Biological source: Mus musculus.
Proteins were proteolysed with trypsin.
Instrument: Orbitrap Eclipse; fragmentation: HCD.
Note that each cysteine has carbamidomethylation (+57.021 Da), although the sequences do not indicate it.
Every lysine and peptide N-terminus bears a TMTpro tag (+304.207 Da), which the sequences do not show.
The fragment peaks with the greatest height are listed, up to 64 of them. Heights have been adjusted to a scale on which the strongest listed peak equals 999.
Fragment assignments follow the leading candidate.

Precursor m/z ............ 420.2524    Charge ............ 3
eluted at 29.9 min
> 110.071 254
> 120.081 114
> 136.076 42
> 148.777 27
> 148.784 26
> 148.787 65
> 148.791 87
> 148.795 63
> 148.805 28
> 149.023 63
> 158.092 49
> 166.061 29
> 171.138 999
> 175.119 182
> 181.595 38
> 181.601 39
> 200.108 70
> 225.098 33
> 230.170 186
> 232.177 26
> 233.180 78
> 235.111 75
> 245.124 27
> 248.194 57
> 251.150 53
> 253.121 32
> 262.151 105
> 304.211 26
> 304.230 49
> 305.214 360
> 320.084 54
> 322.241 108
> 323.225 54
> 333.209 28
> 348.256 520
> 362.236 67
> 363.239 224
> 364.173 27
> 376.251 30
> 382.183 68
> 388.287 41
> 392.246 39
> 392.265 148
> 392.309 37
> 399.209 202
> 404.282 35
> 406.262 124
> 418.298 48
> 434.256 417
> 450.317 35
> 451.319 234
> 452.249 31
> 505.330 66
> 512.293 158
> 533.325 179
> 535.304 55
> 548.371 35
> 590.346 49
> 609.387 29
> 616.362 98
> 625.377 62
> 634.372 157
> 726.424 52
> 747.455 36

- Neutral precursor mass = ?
  From (m/z − 1.00728) × 3 we get 1257.735 Da.

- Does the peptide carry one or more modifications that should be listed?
  No, nothing to report.

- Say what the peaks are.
  y1 +R = 175.119 | y2 +S = 262.151 | y3 +H = 399.209 | y3 2+ = 200.108 | y4 +I = 512.293 | y5 +L = 625.377 | y6 +T = 726.424 | b1 +E = 434.256 | b2 +V = 533.325 | b3 +T = 634.372 | b4 +L = 747.455 | y1-NH3 = 158.092 | y2-NH3 = 245.124 | y3-NH3 = 382.183 | b3-H2O = 616.362 | a1 = 406.262 | a2 = 505.330 | H immonium = 110.071 | intact tag = 305.214

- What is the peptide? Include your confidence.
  {"EVTLIHSR": "99%"}

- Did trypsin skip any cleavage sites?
  Missed sites: 0.

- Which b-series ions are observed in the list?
  b1, b2, b3 and b4.

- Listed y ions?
  y1, y2, y3, y4, y5 and y6.